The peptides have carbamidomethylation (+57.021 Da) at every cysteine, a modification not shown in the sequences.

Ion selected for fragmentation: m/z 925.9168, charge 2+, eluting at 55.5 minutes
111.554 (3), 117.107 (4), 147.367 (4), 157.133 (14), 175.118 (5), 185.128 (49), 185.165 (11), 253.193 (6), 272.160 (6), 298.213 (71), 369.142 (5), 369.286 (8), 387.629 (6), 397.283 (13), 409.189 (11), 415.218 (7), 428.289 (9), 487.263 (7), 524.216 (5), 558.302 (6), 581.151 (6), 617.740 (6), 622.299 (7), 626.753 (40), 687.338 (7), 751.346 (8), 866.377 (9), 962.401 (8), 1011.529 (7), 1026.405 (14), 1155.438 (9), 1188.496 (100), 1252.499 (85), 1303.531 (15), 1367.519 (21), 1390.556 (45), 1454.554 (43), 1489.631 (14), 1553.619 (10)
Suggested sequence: ALLVSDPECDEAAASM[Oxidation]R
Certainty: firm
PTMs: oxidation on M16
Chemical formula: C74H123N21O30S2
Mass error: +0.2 ppm
Cleavages seen: 12 of 16
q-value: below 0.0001
Species: Toxoplasma gondii
Observed mass: 1849.819 Da
Residues the ladder does not order: A1-L2, S15-M16
Matched peaks:
157.13,a2
175.12,y1
185.13,b2
298.21,b3
369.29,a4
397.28,b4
409.19,y3
415.22,internal LVSD
487.26,y5-64
558.30,y6-64
617.74,y11-18^2+
622.30,y6
626.75,y11^2+
751.35,y7
866.38,y8
962.40,y9-64
1026.41,y9
1155.44,y10
1188.50,y11-64
1252.50,y11
1303.53,y12-64
1367.52,y12
1390.56,y13-64
1454.55,y13
1489.63,y14-64
1553.62,y14

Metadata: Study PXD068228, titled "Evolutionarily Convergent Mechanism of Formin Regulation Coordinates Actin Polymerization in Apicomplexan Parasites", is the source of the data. Organism: Toxoplasma gondii ME49. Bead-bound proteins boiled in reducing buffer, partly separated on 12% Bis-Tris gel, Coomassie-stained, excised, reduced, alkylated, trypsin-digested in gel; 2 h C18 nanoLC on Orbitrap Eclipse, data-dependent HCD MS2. Conditions of this sample: strain: ME49; extract: in-gel tryptic digest. Peptides were generated by digestion with trypsin. Spectra from Orbitrap Eclipse.